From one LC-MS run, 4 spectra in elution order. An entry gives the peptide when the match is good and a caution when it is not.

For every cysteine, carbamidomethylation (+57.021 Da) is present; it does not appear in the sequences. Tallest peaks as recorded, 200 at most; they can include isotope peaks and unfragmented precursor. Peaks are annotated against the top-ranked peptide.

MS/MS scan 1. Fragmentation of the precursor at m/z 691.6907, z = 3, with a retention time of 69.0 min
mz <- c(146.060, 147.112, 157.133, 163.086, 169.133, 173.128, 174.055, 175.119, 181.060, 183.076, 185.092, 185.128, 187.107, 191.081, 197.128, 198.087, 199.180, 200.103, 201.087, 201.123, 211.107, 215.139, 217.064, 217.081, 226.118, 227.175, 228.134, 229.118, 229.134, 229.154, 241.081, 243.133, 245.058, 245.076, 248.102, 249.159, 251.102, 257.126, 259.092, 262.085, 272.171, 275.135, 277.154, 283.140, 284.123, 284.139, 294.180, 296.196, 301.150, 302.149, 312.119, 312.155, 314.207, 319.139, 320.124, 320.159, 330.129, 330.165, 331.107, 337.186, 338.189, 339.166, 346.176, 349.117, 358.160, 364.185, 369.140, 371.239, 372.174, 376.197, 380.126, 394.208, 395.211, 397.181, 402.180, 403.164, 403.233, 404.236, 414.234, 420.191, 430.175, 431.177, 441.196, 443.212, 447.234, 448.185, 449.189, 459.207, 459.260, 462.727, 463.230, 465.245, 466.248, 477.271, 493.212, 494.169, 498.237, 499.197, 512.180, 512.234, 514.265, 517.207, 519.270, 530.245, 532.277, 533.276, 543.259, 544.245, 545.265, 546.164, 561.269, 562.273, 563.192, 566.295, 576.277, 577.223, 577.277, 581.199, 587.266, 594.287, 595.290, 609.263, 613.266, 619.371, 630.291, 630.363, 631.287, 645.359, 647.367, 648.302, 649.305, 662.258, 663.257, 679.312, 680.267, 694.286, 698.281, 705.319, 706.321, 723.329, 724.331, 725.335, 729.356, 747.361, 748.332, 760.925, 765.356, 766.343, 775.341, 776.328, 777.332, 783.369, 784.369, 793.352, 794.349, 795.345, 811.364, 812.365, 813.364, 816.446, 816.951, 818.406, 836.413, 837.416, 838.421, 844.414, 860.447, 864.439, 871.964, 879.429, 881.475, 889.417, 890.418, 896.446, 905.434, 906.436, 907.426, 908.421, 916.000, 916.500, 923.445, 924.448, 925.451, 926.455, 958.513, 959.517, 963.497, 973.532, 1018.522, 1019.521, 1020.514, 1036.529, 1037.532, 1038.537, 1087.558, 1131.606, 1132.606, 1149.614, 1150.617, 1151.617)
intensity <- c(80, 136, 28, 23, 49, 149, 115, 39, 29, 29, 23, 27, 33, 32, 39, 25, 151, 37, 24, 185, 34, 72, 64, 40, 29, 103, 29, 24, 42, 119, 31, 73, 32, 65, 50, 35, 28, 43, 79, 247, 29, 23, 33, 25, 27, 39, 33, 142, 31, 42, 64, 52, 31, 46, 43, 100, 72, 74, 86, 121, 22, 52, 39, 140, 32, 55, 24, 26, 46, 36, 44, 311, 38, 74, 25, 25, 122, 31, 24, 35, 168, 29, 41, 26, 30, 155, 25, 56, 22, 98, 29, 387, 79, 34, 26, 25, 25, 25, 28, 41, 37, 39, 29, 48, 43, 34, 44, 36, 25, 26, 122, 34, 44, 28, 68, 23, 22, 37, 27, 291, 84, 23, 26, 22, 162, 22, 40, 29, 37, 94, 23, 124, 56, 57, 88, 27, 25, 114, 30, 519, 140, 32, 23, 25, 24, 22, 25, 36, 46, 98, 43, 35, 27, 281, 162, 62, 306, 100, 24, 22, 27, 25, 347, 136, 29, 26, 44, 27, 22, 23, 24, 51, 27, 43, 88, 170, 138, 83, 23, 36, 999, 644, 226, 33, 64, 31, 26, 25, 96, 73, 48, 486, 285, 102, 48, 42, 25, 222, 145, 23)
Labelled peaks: nothing assigned
Proposed peptide: no peptide assigned

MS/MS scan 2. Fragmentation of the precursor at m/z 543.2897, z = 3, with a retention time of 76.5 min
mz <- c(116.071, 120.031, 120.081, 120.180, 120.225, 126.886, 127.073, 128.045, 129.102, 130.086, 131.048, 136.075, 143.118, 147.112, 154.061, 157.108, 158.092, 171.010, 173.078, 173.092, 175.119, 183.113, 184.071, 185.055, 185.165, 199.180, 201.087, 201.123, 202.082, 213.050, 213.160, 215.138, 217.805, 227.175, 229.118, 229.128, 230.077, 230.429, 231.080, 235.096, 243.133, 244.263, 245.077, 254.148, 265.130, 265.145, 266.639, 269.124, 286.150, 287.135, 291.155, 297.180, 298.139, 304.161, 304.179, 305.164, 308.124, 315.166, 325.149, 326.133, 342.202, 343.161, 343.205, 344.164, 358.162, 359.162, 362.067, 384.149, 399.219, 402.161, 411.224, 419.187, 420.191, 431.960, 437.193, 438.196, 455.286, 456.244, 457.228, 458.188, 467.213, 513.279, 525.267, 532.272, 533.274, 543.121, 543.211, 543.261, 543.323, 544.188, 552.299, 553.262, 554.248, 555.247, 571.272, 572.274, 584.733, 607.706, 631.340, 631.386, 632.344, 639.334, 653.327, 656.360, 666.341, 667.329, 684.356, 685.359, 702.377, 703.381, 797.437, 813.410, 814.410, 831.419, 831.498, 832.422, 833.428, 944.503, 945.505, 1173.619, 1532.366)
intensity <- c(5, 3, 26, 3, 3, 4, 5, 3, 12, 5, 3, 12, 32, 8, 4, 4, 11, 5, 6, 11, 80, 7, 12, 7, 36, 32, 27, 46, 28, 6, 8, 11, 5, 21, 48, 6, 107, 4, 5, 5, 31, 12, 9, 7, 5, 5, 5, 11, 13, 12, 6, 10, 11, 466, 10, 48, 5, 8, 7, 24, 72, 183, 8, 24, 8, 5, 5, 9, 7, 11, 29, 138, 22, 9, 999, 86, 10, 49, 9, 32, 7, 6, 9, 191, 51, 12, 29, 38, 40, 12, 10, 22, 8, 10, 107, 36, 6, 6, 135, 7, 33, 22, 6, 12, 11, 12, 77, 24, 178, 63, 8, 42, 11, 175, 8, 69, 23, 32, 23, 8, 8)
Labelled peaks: nothing assigned
Proposed peptide: not identified

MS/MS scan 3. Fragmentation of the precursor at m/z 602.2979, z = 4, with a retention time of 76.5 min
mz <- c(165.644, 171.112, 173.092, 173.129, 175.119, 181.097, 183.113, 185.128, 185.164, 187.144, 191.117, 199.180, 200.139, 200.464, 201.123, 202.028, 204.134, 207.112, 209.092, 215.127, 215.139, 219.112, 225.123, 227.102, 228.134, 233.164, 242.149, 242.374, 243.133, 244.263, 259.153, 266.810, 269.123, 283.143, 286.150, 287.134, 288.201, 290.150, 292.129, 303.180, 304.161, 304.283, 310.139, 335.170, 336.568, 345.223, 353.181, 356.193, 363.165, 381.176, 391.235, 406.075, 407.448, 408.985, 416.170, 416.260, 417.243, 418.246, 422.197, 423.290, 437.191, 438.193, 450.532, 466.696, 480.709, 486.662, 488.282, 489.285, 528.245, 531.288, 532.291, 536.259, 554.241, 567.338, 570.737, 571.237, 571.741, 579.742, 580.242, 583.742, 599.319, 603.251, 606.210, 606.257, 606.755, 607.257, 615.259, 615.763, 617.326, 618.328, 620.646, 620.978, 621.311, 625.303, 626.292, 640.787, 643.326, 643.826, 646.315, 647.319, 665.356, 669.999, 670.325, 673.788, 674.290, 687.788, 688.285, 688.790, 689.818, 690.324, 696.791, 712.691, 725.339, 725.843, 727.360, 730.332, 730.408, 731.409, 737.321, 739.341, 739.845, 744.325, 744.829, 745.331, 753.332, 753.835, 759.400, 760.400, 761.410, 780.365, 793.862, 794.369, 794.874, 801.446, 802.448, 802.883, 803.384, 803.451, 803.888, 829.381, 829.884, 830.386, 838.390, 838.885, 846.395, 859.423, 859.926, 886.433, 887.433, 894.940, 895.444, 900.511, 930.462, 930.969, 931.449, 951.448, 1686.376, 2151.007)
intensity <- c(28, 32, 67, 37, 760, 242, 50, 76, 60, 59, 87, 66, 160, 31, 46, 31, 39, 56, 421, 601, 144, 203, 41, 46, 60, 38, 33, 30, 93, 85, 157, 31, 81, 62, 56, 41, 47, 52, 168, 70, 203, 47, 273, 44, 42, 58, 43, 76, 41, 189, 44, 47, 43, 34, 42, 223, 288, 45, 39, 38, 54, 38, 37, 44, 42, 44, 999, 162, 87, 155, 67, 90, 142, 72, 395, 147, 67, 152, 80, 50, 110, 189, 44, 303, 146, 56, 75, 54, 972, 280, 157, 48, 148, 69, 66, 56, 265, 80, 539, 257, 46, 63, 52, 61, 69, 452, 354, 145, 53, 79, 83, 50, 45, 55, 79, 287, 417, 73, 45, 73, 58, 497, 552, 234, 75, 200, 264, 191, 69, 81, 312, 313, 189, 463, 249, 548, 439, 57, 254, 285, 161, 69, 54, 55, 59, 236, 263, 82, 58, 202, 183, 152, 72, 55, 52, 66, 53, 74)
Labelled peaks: nothing assigned
Proposed peptide: unassigned
Several fragments fit a peptide of similar m/z: NLQYFYTLIDDAVAR [z=3] - y1 = 175.12 | b2 = 228.13 | y3 = 345.22 | b3 = 356.19 | y4 = 416.26 | y5 = 531.29 | y6 = 646.32 | y7 = 759.40

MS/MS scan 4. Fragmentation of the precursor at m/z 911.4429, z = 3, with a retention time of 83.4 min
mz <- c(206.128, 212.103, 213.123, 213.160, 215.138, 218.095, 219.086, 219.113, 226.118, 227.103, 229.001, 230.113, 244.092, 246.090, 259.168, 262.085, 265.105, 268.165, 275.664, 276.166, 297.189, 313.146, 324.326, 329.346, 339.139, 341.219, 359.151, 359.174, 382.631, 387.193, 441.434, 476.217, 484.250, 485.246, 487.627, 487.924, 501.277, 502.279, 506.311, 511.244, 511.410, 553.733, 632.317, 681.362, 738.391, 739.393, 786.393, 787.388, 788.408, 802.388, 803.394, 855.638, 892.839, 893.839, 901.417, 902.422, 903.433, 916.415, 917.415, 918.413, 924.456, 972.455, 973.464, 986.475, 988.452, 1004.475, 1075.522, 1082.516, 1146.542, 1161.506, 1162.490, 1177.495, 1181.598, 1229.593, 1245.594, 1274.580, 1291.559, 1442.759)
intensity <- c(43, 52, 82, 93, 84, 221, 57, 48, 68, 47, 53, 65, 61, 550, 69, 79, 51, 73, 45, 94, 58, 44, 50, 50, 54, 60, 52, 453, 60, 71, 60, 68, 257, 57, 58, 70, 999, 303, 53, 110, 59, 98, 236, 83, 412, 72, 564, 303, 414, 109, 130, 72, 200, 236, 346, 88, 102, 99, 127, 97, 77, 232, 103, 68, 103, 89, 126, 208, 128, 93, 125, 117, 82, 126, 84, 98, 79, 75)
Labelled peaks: nothing assigned
Proposed peptide: no reliable match

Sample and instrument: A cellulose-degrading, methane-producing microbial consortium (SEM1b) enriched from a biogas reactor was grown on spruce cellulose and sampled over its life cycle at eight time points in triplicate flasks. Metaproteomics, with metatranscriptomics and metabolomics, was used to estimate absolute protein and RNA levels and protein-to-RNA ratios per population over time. Sample details: organism: SEM1b microbial consortium (Ruminiclostridium thermocellum, Coprothermobacter proteolyticus, Methanothermobacter thermautotrophicus and others); material: cells from culture; medium: spruce cellulose medium; time: 18 h. Digestion enzyme: trypsin. Acquired on Q Exactive with HCD.